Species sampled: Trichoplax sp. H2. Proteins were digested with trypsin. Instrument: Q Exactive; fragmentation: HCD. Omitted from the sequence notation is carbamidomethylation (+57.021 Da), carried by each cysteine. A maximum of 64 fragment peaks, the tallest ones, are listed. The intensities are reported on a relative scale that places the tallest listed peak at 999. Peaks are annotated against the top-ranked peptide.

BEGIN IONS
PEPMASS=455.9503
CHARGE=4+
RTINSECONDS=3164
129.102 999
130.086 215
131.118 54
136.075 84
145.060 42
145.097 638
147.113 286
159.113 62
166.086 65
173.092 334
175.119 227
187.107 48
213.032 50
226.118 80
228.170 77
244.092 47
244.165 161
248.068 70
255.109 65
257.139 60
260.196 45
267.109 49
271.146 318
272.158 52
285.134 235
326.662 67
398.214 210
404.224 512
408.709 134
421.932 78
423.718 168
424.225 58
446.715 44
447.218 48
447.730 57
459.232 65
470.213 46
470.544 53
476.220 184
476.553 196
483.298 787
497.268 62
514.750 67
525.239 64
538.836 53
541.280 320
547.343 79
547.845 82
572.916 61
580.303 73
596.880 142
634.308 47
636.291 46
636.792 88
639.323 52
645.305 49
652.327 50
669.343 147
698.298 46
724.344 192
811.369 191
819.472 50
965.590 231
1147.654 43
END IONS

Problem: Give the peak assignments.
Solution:
175.119 y1 +R
404.224 y4 +GAT
541.280 y5 +H
271.146 y5^2+
669.343 y6 +Q
408.709 y7^2+ +F
459.232 y8^2+ +T
476.220 y12^3+
525.239 y13^3+ +F
248.068 b2 +SC
326.662 y6-NH3^2+
514.750 y9-H2O^2+
636.291 y11-H2O^2+
470.213 int(FQHG)
476.553 y12^3+ iso1

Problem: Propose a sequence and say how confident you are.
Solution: SCFHENETFQHGATR
Certainty: almost certain, 99%